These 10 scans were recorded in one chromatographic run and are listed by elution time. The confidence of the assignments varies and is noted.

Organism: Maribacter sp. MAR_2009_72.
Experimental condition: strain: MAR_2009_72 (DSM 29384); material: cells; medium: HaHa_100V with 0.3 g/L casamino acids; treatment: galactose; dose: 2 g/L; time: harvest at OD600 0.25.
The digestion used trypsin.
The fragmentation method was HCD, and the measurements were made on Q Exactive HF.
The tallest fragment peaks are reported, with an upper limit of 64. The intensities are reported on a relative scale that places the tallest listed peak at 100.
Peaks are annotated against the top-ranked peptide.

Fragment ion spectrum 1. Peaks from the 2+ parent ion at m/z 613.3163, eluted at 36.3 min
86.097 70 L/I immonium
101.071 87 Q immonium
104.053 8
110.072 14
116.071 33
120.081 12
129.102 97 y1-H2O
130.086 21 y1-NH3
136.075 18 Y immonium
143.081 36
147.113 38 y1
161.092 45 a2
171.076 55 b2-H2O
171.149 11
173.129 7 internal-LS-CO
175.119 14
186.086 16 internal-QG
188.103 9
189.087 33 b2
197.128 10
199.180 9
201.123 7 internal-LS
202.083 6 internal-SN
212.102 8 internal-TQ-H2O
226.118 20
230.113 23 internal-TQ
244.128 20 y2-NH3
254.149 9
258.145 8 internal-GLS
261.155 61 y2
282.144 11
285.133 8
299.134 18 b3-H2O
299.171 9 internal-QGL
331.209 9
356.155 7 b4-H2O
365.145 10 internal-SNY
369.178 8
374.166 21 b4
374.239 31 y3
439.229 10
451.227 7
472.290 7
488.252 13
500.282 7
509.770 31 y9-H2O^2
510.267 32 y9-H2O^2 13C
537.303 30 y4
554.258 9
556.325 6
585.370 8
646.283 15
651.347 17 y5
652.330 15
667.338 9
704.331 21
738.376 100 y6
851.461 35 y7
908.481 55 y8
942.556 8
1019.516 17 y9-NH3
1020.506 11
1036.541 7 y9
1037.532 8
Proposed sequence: STQGLSNYLNK isolated at M+1
Est. probability: 99%
Explained intensity: 74%
Cleavages seen: 9 of 10

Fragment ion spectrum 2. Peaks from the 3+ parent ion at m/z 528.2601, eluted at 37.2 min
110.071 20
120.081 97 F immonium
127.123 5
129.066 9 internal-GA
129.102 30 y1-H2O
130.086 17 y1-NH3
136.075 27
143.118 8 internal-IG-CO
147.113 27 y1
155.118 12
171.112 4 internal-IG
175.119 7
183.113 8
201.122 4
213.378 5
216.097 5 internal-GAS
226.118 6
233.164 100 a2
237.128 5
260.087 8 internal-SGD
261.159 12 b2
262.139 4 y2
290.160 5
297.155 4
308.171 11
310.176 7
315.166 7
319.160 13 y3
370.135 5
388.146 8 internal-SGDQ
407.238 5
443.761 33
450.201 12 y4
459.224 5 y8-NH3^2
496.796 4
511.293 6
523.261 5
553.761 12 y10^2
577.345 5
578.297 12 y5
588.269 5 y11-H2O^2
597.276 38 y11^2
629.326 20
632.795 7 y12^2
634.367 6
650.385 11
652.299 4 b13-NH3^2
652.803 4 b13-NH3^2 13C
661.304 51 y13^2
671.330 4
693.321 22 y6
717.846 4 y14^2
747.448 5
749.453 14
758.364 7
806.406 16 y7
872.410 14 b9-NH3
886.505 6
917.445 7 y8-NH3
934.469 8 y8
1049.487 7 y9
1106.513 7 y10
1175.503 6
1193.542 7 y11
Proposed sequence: FIGASGDQIDKMGDK isolated at M+1
Est. probability: 99%
Explained intensity: 68%
Cleavages seen: 14 of 14

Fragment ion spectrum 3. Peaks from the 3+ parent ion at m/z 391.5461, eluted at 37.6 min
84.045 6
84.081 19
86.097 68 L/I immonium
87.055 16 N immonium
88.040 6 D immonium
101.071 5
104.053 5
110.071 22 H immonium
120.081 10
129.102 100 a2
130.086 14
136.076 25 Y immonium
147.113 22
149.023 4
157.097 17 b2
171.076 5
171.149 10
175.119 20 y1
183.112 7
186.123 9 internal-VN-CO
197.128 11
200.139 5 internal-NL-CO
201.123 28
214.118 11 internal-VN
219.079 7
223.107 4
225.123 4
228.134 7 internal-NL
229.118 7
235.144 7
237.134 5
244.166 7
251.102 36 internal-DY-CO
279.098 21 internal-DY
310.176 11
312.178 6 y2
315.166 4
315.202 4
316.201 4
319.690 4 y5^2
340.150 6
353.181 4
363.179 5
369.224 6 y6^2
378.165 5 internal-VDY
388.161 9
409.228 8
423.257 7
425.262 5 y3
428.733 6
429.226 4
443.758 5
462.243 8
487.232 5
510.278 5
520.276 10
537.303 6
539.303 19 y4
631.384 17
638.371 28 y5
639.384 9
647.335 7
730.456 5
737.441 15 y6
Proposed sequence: GVDYVVNLHR isolated at M+1
Est. probability: 99%
Explained intensity: 57%
Cleavages seen: 7 of 9

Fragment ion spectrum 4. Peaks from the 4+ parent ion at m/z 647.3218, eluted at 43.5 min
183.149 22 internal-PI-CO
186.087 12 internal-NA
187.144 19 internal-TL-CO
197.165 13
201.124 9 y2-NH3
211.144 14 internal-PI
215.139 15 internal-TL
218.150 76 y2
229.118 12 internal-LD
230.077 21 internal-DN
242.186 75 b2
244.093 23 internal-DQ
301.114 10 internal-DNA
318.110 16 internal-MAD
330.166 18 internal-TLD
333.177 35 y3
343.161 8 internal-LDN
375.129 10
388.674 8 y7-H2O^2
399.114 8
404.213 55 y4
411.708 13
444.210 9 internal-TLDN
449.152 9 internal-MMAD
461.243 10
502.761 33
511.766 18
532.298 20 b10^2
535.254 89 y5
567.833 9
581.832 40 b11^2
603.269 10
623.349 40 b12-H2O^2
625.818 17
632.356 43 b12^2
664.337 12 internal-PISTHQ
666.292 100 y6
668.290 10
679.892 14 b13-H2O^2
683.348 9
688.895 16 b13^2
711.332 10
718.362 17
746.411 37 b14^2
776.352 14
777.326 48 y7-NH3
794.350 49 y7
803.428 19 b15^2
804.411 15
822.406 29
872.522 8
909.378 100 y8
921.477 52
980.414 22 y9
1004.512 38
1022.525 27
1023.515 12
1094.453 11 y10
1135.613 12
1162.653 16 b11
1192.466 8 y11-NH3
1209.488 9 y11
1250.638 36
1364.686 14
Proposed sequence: LKPISTHQSAVTLDNADQMMADAK isolated at M+1
Est. probability: 99%
Explained intensity: 72%
Cleavages seen: 14 of 23

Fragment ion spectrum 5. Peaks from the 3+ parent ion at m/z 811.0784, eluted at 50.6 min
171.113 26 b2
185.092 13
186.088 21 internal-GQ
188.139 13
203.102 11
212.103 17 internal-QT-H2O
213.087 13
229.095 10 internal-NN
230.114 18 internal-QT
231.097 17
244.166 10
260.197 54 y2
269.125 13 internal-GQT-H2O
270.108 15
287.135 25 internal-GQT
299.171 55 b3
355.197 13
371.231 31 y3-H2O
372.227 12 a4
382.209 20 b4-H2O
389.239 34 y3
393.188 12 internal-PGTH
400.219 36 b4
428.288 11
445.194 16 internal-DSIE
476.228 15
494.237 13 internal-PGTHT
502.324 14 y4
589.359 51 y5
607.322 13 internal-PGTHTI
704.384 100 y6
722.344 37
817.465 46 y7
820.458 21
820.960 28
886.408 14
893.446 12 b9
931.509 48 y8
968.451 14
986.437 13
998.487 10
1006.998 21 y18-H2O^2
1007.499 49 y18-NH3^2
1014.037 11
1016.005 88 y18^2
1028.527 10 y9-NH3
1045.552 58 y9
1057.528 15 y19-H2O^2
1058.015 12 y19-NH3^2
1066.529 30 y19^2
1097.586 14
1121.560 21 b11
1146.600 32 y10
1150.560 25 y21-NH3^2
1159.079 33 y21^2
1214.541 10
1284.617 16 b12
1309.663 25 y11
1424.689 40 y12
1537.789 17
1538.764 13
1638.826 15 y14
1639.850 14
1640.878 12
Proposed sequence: IGQTPGTHTIDYTNNIDSIEIK isolated at M+1
Est. probability: 99%
Explained intensity: 77%
Cleavages seen: 17 of 21

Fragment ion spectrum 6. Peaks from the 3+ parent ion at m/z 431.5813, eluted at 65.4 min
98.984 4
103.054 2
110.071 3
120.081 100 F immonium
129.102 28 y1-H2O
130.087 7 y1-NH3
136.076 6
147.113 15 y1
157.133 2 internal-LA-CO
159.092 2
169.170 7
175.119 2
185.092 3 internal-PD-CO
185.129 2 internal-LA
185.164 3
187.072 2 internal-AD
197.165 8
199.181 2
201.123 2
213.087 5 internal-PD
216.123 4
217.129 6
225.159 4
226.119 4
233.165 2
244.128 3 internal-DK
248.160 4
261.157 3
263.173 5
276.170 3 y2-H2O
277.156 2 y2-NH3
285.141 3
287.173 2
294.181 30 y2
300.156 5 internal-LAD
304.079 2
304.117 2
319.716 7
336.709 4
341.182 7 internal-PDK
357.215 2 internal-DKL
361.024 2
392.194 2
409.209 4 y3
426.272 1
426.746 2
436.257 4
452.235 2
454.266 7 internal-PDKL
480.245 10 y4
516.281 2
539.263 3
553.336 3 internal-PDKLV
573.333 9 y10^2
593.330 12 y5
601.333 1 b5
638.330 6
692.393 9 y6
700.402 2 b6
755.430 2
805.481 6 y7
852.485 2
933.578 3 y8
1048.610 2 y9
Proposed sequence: FPDKLVLADFK
Est. probability: 99%
Explained intensity: 70%
Cleavages seen: 10 of 10

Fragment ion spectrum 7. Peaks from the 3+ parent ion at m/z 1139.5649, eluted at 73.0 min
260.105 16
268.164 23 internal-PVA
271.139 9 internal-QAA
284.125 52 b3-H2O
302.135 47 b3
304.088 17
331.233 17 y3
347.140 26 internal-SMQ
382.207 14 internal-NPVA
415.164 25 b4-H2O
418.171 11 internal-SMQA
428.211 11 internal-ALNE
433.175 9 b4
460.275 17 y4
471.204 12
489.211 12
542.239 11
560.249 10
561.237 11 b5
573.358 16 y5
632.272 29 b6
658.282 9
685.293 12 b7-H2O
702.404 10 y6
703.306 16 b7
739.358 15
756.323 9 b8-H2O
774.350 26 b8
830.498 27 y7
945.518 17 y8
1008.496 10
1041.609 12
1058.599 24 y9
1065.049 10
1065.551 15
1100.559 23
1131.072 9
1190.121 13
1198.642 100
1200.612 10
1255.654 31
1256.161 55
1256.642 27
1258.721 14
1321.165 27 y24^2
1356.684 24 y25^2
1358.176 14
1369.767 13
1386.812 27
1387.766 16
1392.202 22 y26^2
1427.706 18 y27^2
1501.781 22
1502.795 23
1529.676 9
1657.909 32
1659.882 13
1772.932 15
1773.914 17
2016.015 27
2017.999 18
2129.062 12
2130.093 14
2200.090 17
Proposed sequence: DVSMQAAAM(ox)NPVALNEEGVDQAVIDKEIEIAK isolated at M+2
Est. probability: 65%
Runners-up: DVSMQAAAMNP(ox)VALNEEGVDQAVIDKEIEIAK isolated at M+2 - 25%

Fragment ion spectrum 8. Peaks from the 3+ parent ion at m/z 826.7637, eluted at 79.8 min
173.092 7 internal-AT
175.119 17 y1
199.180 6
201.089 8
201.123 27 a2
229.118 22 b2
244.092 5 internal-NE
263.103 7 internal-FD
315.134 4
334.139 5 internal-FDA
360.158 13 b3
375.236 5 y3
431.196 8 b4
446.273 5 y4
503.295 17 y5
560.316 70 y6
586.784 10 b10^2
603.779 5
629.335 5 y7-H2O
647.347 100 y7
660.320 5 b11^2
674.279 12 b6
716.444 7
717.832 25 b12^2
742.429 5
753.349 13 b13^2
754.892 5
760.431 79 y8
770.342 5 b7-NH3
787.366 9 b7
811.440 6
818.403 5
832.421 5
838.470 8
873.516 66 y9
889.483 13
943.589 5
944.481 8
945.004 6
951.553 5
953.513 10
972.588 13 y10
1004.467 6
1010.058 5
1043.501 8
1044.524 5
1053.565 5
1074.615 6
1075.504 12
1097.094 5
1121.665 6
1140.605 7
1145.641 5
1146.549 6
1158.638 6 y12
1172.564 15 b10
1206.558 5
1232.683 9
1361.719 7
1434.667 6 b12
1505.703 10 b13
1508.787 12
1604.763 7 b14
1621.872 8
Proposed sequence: DIMANELKQEFDAVILSGGATVR isolated at M+1
Est. probability: 99%
Explained intensity: 72%
Cleavages seen: 17 of 22

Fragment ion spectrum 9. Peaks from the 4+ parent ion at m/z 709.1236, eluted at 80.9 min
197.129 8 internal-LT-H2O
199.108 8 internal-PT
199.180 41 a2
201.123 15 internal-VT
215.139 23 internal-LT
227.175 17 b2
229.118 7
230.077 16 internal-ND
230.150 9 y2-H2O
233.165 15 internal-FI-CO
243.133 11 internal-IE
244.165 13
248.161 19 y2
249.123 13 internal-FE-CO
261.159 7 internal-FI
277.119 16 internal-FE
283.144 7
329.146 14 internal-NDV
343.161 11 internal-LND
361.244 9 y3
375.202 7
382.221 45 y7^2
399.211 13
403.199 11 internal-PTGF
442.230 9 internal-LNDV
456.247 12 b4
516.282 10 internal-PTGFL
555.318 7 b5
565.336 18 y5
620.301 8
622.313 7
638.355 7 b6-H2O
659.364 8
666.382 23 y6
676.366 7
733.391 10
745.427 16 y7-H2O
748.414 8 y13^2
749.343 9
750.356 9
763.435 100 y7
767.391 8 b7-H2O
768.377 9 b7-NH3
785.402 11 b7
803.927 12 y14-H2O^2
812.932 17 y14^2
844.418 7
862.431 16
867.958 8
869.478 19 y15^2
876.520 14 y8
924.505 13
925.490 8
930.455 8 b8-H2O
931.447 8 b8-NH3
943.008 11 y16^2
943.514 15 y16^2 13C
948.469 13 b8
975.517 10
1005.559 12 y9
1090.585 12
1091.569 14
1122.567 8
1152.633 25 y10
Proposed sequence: LLNDVTEYFIENTKFELPTGFLTK isolated at M+1
Est. probability: 99%
Explained intensity: 78%
Cleavages seen: 16 of 23

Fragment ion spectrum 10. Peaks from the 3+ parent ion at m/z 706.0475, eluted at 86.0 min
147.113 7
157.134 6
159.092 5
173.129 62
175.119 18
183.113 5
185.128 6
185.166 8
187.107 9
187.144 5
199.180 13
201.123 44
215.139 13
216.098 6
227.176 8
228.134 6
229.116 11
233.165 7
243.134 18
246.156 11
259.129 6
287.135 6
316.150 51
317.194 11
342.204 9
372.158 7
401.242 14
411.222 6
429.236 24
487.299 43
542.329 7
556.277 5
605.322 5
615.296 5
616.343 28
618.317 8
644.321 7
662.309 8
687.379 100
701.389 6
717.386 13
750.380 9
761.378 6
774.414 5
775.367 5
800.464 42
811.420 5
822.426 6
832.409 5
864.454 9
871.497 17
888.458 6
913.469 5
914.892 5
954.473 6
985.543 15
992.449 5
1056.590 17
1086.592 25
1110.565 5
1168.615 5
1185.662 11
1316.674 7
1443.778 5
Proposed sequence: not identified